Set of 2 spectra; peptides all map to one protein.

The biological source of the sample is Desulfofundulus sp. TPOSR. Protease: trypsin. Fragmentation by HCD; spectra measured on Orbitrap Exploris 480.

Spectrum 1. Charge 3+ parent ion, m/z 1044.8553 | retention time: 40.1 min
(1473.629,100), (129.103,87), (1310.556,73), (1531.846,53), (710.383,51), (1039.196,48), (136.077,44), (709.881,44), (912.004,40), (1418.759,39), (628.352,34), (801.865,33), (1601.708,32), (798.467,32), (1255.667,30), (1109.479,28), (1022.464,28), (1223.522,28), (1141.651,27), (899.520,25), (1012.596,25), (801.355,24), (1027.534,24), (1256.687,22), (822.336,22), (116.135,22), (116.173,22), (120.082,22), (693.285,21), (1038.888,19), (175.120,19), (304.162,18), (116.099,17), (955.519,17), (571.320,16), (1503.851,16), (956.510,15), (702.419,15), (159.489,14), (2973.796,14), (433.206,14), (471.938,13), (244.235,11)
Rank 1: RLMVQGLTLENYLKYSNSTVEEMEER, probability 0.99
Ion assignments:
m/z 175.120: y(1)+
m/z 304.162: y(2)+
m/z 433.206: y(3)+
m/z 693.285: y(5)+
m/z 822.336: y(6)+
m/z 1022.464: y(8)+
m/z 1109.479: y(9)+
m/z 1223.522: y(10)+
m/z 1310.556: y(11)+
m/z 1473.629: y(12)+
m/z 1601.708: y(13)+
m/z 801.355: y(13)++
m/z 628.352: b(5)+
m/z 798.467: b(7)+
m/z 899.520: b(8)+
m/z 1012.596: b(9)+
m/z 1141.651: b(10)+
m/z 571.320: b(10)++
m/z 1255.667: b(11)+
m/z 1418.759: b(12)+
m/z 709.881: b(12)++
m/z 1531.846: b(13)+
m/z 912.004: b(15)++
m/z 955.519: b(16)++
m/z 136.077: Y immonium
m/z 710.383: b(12)++ isotope

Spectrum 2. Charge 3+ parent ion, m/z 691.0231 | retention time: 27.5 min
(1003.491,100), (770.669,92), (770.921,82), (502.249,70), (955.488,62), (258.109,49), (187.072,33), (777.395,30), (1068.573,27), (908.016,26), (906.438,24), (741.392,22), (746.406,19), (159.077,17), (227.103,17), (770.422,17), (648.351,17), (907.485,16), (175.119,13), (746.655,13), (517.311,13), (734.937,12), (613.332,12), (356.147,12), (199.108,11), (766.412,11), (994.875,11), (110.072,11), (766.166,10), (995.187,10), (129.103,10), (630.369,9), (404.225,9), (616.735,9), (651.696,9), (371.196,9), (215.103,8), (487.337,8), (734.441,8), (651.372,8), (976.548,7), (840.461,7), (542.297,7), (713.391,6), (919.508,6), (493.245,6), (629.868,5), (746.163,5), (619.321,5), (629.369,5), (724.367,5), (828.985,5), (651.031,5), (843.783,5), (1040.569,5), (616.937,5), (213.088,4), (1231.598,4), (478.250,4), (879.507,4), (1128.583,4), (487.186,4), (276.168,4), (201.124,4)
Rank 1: KAVENAQVDIPEEMIQTR, probability 0.99
Ion assignments:
m/z 175.119: y(1)+
m/z 276.168: y(2)+
m/z 404.225: y(3)+
m/z 517.311: y(4)+
m/z 648.351: y(5)+
m/z 777.395: y(6)+
m/z 906.438: y(7)+
m/z 1003.491: y(8)+
m/z 502.249: y(8)++
m/z 1231.598: y(10)+
m/z 542.297: b(5)+
m/z 613.332: b(6)+
m/z 741.392: b(7)+
m/z 371.196: b(7)++
m/z 840.461: b(8)+
m/z 955.488: b(9)+
m/z 478.250: b(9)++
m/z 1068.573: b(10)+
m/z 493.245: y(8)-H2O++
m/z 724.367: b(7)-NH3+
m/z 199.108: internal PE-CO
m/z 215.103: internal VD
m/z 227.103: internal PE
m/z 356.147: internal PEE
m/z 487.186: internal PEEM

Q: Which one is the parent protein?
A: Trigger factor (tig, A0A1M6IYP4, Desulfofundulus thermosubterraneus).

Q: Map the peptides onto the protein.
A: KAVENAQVDIPEEMIQTR (294-311), RLMVQGLTLENYLKYSNSTVEEMEER (322-347).

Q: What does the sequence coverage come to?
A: 10% coverage, from 44 of 438 residues.